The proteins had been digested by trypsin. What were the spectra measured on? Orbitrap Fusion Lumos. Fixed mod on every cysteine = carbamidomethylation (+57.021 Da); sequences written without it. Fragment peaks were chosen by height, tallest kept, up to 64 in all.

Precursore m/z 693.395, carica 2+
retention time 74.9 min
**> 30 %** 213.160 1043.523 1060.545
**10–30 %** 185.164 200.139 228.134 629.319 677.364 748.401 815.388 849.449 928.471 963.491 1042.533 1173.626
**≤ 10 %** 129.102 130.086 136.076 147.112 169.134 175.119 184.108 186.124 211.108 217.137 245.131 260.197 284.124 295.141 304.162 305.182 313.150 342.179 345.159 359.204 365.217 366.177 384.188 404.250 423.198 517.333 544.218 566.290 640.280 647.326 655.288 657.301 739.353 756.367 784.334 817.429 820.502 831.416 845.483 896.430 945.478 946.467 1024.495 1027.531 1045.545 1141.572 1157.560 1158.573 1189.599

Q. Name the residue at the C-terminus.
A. K, lysine.

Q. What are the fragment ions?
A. 147.112 (y1 +K) | 305.182 (y3 +GT) | 404.250 (y4 +V) | 517.333 (y5 +I) | 677.364 (y6 +C) | 748.401 (y7 +A) | 849.449 (y8 +T) | 963.491 (y9 +N) | 1060.545 (y10 +P) | 1173.626 (y11 +L) | 213.160 (b2 +VL) | 129.102 (y1-18) | 130.086 (y1-17) | 945.478 (y9-18) | 946.467 (y9-17) | 1042.533 (y10-18) | 1043.523 (y10-17) | 185.164 (a2) | 295.141 (PNT-18 internal) | 313.150 (PNT internal) | 345.159 (ACI internal) | 384.188 (PNTA internal) | 544.218 (PNTAC internal) | 657.301 (PNTACI internal)

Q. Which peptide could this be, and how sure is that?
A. VLLPNTACIVGTK
Est. probability: 99%
Further peaks fit a co-eluting peptide: NLNPEGIEEELK, 2+, precursor 692.85. Ions: 228.134 (b2) | 260.197 (y2) | 342.179 (b3) | 647.326 (y5) | 817.429 (y7) | 1157.560 (y10)